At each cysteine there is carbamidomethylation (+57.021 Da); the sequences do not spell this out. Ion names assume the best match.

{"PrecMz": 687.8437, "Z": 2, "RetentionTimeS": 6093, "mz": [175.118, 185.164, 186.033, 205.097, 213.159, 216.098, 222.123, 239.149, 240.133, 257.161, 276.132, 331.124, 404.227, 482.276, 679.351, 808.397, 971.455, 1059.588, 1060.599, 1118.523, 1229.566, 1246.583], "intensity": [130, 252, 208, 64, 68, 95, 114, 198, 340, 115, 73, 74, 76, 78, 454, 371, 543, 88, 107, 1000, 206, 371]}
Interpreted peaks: 175.118 (y1), 679.351 (y6), 808.397 (y7), 971.455 (y8), 1118.523 (y9), 1246.583 (y10), 257.161 (b2), 404.227 (b3), 1229.566 (y10-17), 239.149 (b2-18), 240.133 (b2-17), 205.097 (internal-GF), 276.132 (internal-QF)
Leading candidate: KQFYEGFVNSR, near certain, 99%
Modified residues: none | Calculated monoisotopic mass: 1373.6728 Da | Explained intensity: 78% | Cleavages seen: 6 of 10 | Measured neutral mass: 1373.673 Da | Order not fixed by the main ion series: G6-S10

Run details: Conditions of this sample: organism: Trichodesmium; material: colonies of mixed morphology; setting: open ocean surface, subtropical Atlantic; extract: SDS protein extract, tryptic digest. The digesting enzyme was trypsin. Instrument | Q Exactive HF.